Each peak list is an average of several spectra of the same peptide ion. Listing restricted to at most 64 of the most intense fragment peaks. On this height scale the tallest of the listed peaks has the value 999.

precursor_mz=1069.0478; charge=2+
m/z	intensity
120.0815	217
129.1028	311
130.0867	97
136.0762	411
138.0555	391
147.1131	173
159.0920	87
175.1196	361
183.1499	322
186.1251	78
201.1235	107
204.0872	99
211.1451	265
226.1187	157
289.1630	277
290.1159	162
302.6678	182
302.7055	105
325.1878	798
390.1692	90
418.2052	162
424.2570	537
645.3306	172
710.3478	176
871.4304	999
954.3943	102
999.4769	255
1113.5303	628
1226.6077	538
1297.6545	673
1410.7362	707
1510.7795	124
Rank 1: SN(deam)TPLNVLALNQPENIENR, probability 0.75 or SNTPLN(deam)VLALNQPENIENR, probability 0.25
Source protein: Penicillin-binding protein activator LpoA (lpoA, P45464) | Residues: 398-416
Peaks accounted for for the leading candidate: y1 = 175.1196, int PL-CO = 183.1499, int PL = 211.1451, int QP = 226.1187, y2 = 289.1630, int PLN = 325.1878, y3 = 418.2052, int PLNV = 424.2570, y5 = 645.3306, y7 = 871.4304, y8 = 999.4769, y9 = 1113.5303, y10 = 1226.6077, y11 = 1297.6545, y12 = 1410.7362

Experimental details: The sample derives from Escherichia coli. Fragmentation | HCD.